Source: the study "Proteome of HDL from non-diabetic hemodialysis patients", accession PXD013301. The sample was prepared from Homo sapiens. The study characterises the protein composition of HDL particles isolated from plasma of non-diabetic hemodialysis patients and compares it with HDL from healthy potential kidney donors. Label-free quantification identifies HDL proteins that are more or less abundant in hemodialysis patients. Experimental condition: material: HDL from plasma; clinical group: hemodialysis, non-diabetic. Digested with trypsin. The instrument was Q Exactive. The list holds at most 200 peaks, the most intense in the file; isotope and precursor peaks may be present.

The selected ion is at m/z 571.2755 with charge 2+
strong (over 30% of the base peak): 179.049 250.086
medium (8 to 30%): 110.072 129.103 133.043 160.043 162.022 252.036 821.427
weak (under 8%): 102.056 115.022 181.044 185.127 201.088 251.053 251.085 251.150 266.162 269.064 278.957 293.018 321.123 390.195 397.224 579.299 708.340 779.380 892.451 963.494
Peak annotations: 179.049 -> y_1, 250.086 -> y_2, 321.123 -> y_3, 266.162 -> b_2, 579.299 -> b_5, 708.340 -> b_6, 821.427 -> b_7, 963.494 -> b_9, 185.127 -> int(IA), 201.088 -> int(AE), 102.056 -> immonium E, 110.072 -> immonium H, 133.043 -> immonium C(cam)
Leading candidate: HKNQAEIAAC(+57.02), probability 99%
Molecular formula: C46H76N16O16S; Theoretical neutral mass: 1140.5346 Da; Precursor error: +1.6 ppm; Bond coverage: 6 of 9; Protein: Phosphatidylethanolamine-binding protein 4 (PEBP4, Q96S96); Residues whose order the peaks leave open: H1-K2, N3-A5